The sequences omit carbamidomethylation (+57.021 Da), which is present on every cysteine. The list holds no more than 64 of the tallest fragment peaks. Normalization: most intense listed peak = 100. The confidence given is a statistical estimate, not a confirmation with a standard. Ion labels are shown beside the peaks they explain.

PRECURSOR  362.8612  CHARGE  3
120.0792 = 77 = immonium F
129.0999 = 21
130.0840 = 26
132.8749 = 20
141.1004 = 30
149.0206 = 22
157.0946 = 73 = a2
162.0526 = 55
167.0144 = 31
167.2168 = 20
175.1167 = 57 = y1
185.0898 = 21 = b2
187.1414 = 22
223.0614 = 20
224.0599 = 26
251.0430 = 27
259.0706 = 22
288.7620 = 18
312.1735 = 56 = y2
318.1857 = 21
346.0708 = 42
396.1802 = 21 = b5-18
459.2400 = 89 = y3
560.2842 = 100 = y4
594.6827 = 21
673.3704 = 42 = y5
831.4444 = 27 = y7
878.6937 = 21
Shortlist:
1. SPAGTLTFHR, probability 0.99
Modifications: none
Formula: C48H75N15O14
Precursor mass error: -0.0 ppm
Matched intensity: 55%
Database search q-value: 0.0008
Measured neutral mass: 1085.562 Da

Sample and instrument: Recorded for this sample: organism: Nicotiana benthamiana. The protein sample was treated with trypsin for digestion. Peptides were fragmented with HCD and the spectra were recorded on Orbitrap Exploris 480.